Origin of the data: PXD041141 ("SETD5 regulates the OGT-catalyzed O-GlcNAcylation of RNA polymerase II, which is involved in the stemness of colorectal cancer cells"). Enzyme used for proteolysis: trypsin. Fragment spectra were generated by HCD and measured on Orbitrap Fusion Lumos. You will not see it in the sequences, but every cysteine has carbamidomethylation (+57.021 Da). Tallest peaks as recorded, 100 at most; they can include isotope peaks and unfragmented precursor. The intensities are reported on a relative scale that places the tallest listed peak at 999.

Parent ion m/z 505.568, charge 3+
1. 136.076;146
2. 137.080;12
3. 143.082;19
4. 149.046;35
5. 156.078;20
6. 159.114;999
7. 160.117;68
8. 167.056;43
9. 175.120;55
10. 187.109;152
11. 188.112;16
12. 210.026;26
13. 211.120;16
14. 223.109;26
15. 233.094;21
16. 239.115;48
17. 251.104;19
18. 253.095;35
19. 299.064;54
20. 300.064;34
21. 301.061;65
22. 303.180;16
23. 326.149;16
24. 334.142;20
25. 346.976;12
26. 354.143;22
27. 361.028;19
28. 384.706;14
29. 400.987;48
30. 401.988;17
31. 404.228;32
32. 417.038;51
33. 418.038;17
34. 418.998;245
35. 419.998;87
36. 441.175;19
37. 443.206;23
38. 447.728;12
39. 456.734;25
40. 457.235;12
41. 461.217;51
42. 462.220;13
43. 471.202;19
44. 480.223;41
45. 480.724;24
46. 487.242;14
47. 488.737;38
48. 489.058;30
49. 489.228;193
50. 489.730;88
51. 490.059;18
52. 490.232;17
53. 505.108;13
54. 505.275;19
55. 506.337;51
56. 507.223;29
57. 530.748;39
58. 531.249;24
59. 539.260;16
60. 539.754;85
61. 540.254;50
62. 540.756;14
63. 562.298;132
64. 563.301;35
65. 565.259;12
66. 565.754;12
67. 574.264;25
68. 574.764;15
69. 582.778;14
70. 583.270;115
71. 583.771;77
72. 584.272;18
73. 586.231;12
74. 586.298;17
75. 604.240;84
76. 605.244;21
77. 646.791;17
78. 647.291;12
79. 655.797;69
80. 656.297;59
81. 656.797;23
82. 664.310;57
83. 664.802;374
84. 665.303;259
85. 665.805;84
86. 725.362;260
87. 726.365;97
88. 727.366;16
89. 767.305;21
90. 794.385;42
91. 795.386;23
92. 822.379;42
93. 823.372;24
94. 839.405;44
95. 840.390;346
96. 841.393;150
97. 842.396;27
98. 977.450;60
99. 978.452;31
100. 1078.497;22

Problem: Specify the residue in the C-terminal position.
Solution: Arginine [R].

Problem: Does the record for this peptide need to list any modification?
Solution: Yes; deamidation on N7.

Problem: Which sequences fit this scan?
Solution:
#1 SVYSTHN(deam)YGTTQR, probability 0.98

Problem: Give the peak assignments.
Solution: 175.12 = y1, 303.18 = y2, 404.23 = y3, 562.30 = y5, 725.36 = y6, 840.39 = y7, 977.45 = y8, 489.23 = y8(2+), 1078.50 = y9, 539.75 = y9(2+), 583.27 = y10(2+), 664.80 = y11(2+), 187.11 = b2, 822.38 = y7-H2O, 480.22 = y8-H2O(2+), 530.75 = y9-H2O(2+), 574.26 = y10-H2O(2+), 655.80 = y11-H2O(2+), 159.11 = a2, 211.12 = int(TH-CO), 223.11 = int(YS-CO), 233.09 = int(YS-H2O), 239.12 = int(TH), 251.10 = int(YS), 253.10 = int(HN(deam)), 326.15 = int(STH), 354.14 = int(THN(deam)), 441.18 = int(STHN(deam)), 136.08 = immonium Y, 137.08 = immonium Y+i, 160.12 = a2+i, 188.11 = b2+i, 480.72 = y8-H2O(2+)+i, 489.73 = y8(2+)+i, 490.23 = y8(2+)+2i, 531.25 = y9-H2O(2+)+i, 540.25 = y9(2+)+i, 540.76 = y9(2+)+2i, 563.30 = y5+i, 574.76 = y10-H2O(2+)+i, 583.77 = y10(2+)+i, 584.27 = y10(2+)+2i, 656.30 = y11-H2O(2+)+i, 656.80 = y11-H2O(2+)+2i, 665.30 = y11(2+)+i, 665.81 = y11(2+)+2i, 726.37 = y6+i, 727.37 = y6+2i, 841.39 = y7+i, 842.40 = y7+2i, 978.45 = y8+i